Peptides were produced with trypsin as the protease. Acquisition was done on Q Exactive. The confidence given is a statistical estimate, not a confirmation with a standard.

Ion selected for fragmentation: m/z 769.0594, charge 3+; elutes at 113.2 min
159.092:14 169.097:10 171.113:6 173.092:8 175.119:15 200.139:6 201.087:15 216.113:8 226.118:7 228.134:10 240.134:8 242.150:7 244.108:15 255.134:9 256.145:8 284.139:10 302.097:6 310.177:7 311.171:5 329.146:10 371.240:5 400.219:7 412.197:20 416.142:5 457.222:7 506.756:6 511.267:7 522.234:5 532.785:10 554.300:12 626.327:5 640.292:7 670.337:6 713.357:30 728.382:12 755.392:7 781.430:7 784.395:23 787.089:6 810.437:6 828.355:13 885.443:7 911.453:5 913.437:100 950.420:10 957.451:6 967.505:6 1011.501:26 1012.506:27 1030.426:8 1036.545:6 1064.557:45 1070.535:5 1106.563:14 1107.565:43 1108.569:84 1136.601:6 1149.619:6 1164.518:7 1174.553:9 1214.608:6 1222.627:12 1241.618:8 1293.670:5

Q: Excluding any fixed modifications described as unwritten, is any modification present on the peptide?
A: Nope.

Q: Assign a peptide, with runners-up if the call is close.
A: RIVGGDDAEVASAPWQVMLYK
Confidence: 0.99

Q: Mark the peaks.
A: 159.09 is W immonium, 302.10 is int DDA, 310.18 is y2, 329.15 is int VGGD, 412.20 is int PWQ, 457.22 is b9²⁺, 506.76 is b10²⁺, 511.27 is int PWQV, 532.79 is y8²⁺, 554.30 is y4, 713.36 is b7, 755.39 is int PWQVML, 781.43 is y6, 784.40 is b8, 885.44 is a9, 913.44 is b9, 967.51 is y7, 1012.51 is b10, 1064.56 is y8, 1222.63 is y10, 1241.62 is b13, 1293.67 is y11